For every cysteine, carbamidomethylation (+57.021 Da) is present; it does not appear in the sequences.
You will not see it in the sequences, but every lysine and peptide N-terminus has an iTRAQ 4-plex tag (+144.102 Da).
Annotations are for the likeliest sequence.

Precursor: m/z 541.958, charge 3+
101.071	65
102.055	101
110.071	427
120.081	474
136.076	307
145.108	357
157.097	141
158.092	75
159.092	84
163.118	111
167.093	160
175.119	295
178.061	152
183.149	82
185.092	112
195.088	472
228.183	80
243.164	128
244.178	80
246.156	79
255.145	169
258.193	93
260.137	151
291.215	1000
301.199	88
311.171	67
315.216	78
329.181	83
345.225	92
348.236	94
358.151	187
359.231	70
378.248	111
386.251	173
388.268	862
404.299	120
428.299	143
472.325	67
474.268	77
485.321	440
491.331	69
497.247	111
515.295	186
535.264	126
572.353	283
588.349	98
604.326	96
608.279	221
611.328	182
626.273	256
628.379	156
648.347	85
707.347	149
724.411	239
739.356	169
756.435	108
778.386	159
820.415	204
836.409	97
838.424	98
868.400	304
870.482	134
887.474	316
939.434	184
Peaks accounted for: 291.215 y1 +K, 388.268 y2 +P, 485.321 y3 +P, 243.164 y3++, 572.353 y4 +S, 626.273 b4, 739.356 b5 +L, 868.400 b6 +E, 939.434 b7 +A, 102.055 imm E, 120.081 imm F, 145.108 tag ion
Ranking:
* SFSCLEALSPPK: 0.99
Formula: C67[13C]6H118N16[15N]2O21S | Share of listed intensity explained: 38% | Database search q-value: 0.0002 | Precursor neutral mass: 1622.852 Da

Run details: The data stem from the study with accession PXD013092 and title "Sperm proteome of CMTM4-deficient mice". The sample was sourced from Mus musculus. Conditions of this sample: material: sperm; itraq mix: Cmtm4 knockout and wild type. The digest was prepared with trypsin. MS/MS acquired on Q Exactive.